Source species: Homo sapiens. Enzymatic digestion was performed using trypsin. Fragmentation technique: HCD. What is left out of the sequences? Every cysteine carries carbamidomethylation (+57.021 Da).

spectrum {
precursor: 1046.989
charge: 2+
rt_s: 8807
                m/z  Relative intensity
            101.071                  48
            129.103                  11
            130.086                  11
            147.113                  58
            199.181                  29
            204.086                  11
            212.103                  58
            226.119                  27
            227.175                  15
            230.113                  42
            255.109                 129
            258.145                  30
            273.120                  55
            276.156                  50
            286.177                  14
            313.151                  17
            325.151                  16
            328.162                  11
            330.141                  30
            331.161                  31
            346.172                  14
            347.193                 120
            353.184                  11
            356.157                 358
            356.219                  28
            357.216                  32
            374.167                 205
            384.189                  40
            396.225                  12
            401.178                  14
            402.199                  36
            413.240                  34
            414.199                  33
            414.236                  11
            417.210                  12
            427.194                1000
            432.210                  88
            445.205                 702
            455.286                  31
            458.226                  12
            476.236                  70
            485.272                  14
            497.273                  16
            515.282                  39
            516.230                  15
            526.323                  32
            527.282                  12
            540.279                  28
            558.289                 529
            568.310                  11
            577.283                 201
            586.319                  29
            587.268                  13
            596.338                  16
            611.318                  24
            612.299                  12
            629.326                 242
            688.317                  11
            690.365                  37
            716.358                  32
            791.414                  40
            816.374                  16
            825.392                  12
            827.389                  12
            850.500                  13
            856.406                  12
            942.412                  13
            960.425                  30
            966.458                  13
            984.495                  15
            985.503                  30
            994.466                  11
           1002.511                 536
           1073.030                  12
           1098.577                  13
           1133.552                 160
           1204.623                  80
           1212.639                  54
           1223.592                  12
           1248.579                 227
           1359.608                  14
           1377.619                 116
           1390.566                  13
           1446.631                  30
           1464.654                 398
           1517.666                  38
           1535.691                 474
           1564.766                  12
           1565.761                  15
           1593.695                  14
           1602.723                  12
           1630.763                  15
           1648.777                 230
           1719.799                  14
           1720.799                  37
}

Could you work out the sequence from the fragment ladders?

Neutral mass 2091.963 Da (precursor m/z 1046.989, 2+).

We read the y series from the C-terminus, starting from water plus a proton (19.018):
y1 147.113: +128.095 = K
y2 276.156: +129.043 = E
y3 347.193: +71.037 = A
y4 476.236: +129.043 = E
y5 577.283: +101.047 = T
y6 690.365: +113.082 = L/I
y7 791.414: +101.049 = T
y9 1002.511: +211.097 = a gap (could be N + P, in either order)
y10 1133.552: +131.041 = M
y11 1248.579: +115.027 = D
y12 1377.619: +129.040 = E
y13 1464.654: +87.035 = S
y14 1535.691: +71.037 = A
y15 1648.777: +113.086 = L/I
y16 1719.799: +71.022 = A
Remaining mass between the last y ion and MH+: 373.17 = a stretch that the mass alone does not identify

With a proton (1.007) as the starting point, the b ladder from the N-terminus reads:
b ion 273.120: +272.113 = a stretch that the mass alone does not identify
b ion 374.167: +101.047 = T
b ion 445.205: +71.038 = A
b ion 558.289: +113.084 = L/I
b ion 629.326: +71.037 = A
b ion 716.358: +87.032 = S
b ion 960.425: +244.067 = a gap (could be D + E, in either order)

These singly charged ions give only part of the sequence: <gap 272.113>TALASEDM<gap 211.097>TLTEAEK. I and L are not distinguished.

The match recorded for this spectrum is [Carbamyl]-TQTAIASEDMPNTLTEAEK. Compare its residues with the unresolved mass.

272.113: [Carbamyl]-TQ, 272.112 by calculation
211.097: PN, 211.096 by calculation
Total: 2091.963 Da calculated, 2091.963 Da from the precursor.

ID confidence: 0.99
Peak identities:
* 147.113 = y1 +K
* 276.156 = y2 +E
* 347.193 = y3 +A
* 476.236 = y4 +E
* 577.283 = y5 +T
* 690.365 = y6 +L
* 791.414 = y7 +T
* 1002.511 = y9 +PN
* 1133.552 = y10 +M
* 1248.579 = y11 +D
* 1377.619 = y12 +E
* 1464.654 = y13 +S
* 1535.691 = y14 +A
* 1648.777 = y15 +I
* 1719.799 = y16 +A
* 273.120 = b2 +[Carbamyl]-TQ
* 374.167 = b3 +T
* 445.205 = b4 +A
* 558.289 = b5 +I
* 629.326 = b6 +A
* 716.358 = b7 +S
* 960.425 = b9 +ED
* 129.103 = y1-H2O
* 130.086 = y1-NH3
* 258.145 = y2-H2O
* 458.226 = y4-H2O
* 984.495 = y9-H2O
* 1359.608 = y12-H2O
* 1446.631 = y13-H2O
* 1630.763 = y15-H2O
* 816.374 = y15-NH3++
* 966.458 = y18-NH3++
* 255.109 = b2-H2O
* 356.157 = b3-H2O
* 427.194 = b4-H2O
* 540.279 = b5-H2O
* 611.318 = b6-H2O
* 612.299 = b6-NH3
* 827.389 = b8-H2O
* 942.412 = b9-H2O
* 346.172 = a3
* 417.210 = a4
* 212.103 = internal PN
* 230.113 = internal QT
* 286.177 = internal TAI
* 313.151 = internal PNT
* 357.216 = internal TAIA
* 414.236 = internal QTAI
* 527.282 = internal PNTLT
* 101.071 = immonium Q